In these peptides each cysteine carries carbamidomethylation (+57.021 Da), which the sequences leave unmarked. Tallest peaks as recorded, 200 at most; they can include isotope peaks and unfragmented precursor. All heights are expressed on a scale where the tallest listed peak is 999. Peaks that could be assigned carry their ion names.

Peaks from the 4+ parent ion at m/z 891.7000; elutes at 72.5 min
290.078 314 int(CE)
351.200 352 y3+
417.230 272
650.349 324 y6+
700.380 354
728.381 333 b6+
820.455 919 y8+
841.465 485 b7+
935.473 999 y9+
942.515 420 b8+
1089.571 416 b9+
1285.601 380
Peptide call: KIEDELITFVCETASATCPVVHKDGIDLAGFK
How sure: high
Modified residues: only the fixed ones; Chemical formula: C157H251N39O51S2; Monoisotopic mass: 3562.7688 Da; Bonds covered: 8 of 31; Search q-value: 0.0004; Protein: Collagen alpha-1(XIV) chain (COL14A1, Q05707); Location: 1200-1231; Measured neutral mass: 3562.771 Da; Order taken from the database: K1-L6, V10-K23, G25-I26, D27-A29, G30-K32

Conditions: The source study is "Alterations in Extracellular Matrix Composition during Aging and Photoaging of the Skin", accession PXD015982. Taxonomy: Homo sapiens. Conditions of this sample: material: skin, inner arm (sun-protected). Enzyme: trypsin. Source instrument: LTQ Orbitrap Velos.